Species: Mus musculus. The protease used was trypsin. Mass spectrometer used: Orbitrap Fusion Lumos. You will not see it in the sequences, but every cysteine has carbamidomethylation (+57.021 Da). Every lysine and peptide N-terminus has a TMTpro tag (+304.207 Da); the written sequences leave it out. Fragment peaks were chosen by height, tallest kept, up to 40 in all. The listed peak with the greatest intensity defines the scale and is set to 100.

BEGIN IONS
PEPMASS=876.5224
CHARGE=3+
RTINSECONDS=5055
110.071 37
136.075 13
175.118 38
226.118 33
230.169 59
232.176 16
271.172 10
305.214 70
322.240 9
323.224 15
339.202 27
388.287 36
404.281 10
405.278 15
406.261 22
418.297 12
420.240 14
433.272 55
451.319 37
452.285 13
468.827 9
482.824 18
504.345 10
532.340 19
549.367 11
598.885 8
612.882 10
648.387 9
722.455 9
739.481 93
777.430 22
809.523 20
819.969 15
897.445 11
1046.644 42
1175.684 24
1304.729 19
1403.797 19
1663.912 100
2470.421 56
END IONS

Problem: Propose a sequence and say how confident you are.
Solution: QVKPYVEEGLHPQIIIR - confident

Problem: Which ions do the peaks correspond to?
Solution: 1663.912 is y14 | 739.481 is y6 | 305.214 is intact tag | 433.272 is b1 | 1046.644 is y9 | 175.118 is y1 | 110.071 is imm H | 226.118 is internal PQ | 339.202 is internal PQI | 1175.684 is y10 | 1304.729 is y11 | 532.340 is b2 | 1403.797 is y12 | 482.824 is b3++ | 819.969 is b9++ | 405.278 is a1 | 452.285 is internal PQII | 136.075 is imm Y | 504.345 is a2 | 612.882 is b5++ | 722.455 is y6-NH3

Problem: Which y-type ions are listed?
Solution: y1, y6, y9, y10, y11, y12 and y14.

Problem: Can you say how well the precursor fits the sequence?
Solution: Theory gives m/z 876.5225; the error is then -0.1 ppm.

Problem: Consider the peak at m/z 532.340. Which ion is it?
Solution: m/z 532.340 is b2: the first 2 residues (QV), charge 1+.

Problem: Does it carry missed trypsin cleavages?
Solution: Count: 0.